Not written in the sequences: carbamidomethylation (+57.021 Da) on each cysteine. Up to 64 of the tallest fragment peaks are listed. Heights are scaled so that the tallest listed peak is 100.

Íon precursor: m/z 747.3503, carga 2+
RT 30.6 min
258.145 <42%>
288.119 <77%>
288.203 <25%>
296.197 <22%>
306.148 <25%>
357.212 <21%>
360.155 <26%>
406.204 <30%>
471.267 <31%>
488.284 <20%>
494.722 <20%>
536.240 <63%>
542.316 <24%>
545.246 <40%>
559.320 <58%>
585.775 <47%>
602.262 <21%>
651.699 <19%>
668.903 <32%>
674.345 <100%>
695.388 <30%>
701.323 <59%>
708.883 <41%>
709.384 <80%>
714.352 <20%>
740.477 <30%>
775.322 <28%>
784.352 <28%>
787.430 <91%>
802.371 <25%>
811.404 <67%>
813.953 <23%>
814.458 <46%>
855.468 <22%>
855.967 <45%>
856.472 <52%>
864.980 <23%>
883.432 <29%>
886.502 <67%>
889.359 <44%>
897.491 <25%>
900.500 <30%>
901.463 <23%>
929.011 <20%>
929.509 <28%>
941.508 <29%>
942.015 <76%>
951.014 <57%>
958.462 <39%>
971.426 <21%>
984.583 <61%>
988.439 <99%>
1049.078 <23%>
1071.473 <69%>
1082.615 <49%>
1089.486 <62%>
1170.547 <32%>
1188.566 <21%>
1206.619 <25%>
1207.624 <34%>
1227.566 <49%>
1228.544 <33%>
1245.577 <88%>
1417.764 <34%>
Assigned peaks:
306.148,y3 +GVM
288.119,b3 +TGE
775.322,b7
889.359,b8 +N
988.439,b9 +V
1089.486,b10 +T
1188.566,b11 +V
1245.577,b12 +G
1071.473,b10-H2O
1170.547,b11-H2O
1227.566,b12-H2O
1228.544,b12-NH3
258.145,internal-TVG
357.212,internal-VTVG
360.155,internal-PFD
701.323,internal-PFDQNV
Assignment: TGEPFDQNVTVGVM (99%)
Monoisotopic mass: 1492.6868 Da
Share of listed intensity explained: 30%
Backbone bonds with an ion: 7 of 13
Peptide ends: one end was not made by the enzyme

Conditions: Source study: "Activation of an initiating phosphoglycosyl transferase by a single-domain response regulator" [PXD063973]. Sample source (organism): Myxococcus xanthus DK 1622. Sample details: strain: DK1622 background; material: cells. Proteins were digested with trypsin. These are HCD spectra acquired on Orbitrap Exploris 480.